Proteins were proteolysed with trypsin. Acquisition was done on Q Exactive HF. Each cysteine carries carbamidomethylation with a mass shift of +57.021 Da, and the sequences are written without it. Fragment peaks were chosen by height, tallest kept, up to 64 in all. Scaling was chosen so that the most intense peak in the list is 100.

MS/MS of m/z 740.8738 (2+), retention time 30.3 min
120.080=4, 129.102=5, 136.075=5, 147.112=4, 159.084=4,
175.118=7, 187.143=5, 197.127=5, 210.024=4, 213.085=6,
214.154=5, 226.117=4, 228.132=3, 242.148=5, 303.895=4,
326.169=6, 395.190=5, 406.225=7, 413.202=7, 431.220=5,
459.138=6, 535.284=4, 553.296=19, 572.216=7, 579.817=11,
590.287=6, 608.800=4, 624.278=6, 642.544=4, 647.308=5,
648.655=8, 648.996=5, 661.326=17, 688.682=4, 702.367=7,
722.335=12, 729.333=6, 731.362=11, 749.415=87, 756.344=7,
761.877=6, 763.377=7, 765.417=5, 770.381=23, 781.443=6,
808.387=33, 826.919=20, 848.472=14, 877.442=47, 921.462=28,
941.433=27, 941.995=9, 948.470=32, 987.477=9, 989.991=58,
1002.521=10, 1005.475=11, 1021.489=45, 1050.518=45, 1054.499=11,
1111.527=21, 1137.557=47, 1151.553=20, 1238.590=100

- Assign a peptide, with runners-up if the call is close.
  ETLSSDVPVFSATK [almost certain]

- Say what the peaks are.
  147.112 y1, 406.225 y4, 553.296 y5, 749.415 y7, 848.472 y8, 1137.557 y11, 431.220 b4, 129.102 y1-H2O, 535.284 y5-H2O, 213.085 b2-H2O, 326.169 b3-H2O, 413.202 b4-H2O, 120.080 F immonium
Probable co-eluting peptide: QLSTELFAETANR, 2+, precursor 740.37. Ions: 175.118 y1, 242.148 b2, 590.287 y5, 661.326 y6, 808.387 y7, 1050.518 y9, 1238.590 y11